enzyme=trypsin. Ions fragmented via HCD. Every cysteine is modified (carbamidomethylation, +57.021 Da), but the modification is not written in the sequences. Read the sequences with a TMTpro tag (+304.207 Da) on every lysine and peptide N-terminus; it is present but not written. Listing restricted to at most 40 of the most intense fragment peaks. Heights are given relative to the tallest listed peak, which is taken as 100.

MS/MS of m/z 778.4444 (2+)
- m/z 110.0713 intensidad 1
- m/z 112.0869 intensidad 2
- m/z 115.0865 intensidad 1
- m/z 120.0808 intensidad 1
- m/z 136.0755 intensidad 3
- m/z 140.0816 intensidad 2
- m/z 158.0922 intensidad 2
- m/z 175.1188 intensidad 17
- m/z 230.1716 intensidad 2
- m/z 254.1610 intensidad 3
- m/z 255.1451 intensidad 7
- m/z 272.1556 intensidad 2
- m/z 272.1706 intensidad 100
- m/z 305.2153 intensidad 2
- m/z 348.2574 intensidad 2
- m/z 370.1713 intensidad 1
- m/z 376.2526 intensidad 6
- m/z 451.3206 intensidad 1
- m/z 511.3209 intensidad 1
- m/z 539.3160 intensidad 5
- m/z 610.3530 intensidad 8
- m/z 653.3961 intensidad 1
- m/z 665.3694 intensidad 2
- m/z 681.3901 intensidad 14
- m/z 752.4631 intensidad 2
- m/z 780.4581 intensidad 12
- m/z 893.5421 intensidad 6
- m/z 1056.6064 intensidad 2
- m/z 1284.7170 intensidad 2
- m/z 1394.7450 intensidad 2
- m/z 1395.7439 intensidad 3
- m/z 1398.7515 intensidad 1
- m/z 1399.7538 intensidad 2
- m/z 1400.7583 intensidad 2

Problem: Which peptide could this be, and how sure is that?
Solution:
  AYAAVLYIDPR	near certain, 99%

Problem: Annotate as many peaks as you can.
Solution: 175.1188 y1, 272.1706 y2, 376.2526 b1, 539.3160 b2, 610.3530 b3, 681.3901 b4, 780.4581 b5, 893.5421 b6, 1056.6064 b7, 1284.7170 b9, 158.0922 y1-NH3, 254.1610 y2-H2O, 255.1451 y2-NH3, 370.1713 y3-NH3, 348.2574 a1, 511.3209 a2, 653.3961 a4, 752.4631 a5, 112.0869 imm. R-NH3, 136.0755 imm. Y, 305.2153 cleaved tag